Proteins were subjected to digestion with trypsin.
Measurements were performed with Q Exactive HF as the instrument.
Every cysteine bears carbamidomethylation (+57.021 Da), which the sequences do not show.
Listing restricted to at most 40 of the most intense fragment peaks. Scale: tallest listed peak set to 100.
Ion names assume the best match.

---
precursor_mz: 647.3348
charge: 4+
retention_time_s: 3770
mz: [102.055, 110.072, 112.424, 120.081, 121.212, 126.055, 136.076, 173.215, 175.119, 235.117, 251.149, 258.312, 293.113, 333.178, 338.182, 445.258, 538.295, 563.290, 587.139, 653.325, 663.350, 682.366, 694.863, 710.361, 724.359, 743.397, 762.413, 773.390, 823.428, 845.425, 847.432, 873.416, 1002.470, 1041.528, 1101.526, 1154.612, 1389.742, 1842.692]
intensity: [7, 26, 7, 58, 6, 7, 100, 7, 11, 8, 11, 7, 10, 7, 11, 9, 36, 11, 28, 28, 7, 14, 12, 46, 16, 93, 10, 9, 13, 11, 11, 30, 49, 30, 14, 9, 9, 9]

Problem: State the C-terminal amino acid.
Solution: Arginine (R).

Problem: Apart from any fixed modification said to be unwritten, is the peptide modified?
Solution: Modifications to report: none.

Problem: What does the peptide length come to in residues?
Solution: 22 amino acid residues.

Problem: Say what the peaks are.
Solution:
* 175.119 = y1
* 338.182 = y2
* 538.295 = y4
* 653.325 = y5
* 724.359 = y6
* 823.428 = y7
* 1041.528 = y9
* 1154.612 = y10
* 694.863 = y12^2
* 743.397 = y13^2
* 563.290 = b5
* 710.361 = b6
* 873.416 = b7
* 1002.470 = b8
* 1101.526 = b9
* 773.390 = b13^2
* 682.366 = a6
* 845.425 = a7
* 235.117 = internal-PH
* 251.149 = internal-HL
* 293.113 = internal-YE
* 102.055 = E immonium
* 110.072 = H immonium
* 120.081 = F immonium
* 136.076 = Y immonium

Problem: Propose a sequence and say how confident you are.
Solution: YRGVSFYEVPPHLFAVADTVYR [0.99]

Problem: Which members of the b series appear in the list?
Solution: b5, b6, b7, b8, b9 and b13.

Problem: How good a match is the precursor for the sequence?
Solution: The m/z should be 647.3339 in theory, so the error is +1.3 ppm.